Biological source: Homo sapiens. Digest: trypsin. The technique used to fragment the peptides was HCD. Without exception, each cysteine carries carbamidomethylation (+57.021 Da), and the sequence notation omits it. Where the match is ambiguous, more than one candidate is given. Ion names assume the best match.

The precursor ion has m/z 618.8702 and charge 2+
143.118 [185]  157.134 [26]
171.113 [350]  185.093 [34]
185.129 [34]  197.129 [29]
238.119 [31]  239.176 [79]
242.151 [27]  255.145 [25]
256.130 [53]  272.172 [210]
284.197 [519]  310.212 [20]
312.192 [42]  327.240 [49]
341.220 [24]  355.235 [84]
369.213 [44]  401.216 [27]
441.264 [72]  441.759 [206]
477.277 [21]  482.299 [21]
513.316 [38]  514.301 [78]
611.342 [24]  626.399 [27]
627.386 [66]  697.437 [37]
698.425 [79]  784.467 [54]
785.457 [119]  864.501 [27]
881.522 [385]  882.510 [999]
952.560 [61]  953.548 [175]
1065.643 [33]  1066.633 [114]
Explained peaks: 272.172 [y2 +PR], 401.216 [y3 +Q[Deamidated]], 514.301 [y4 +L], 627.386 [y5 +I], 698.425 [y6 +A], 785.457 [y7 +S], 882.510 [y8 +P], 441.759 [y8++], 953.548 [y9 +A], 477.277 [y9++], 1066.633 [y10 +L], 171.113 [b2 +AV], 284.197 [b3 +L], 355.235 [b4 +A], 255.145 [y2-NH3], 864.501 [y8-H2O], 143.118 [a2], 327.240 [a4], 157.134 [int. LA-CO], 185.093 [int. PS], 185.129 [int. LA], 238.119 [int. APS-H2O], 256.130 [int. APS], 369.213 [int. LAPS], 482.299 [int. PSAIL], 611.342 [int. PSAILQ[Deamidated]]
Top hit: AVLAPSAILQ[Deamidated]PR
Confidence: 99%
Mods: deamidation on Q10
Precursor error: +1.7 ppm
Share of listed intensity explained: 79%
Cleavages seen: 9 of 11
Species: Homo sapiens
Precursor neutral mass: 1235.726 Da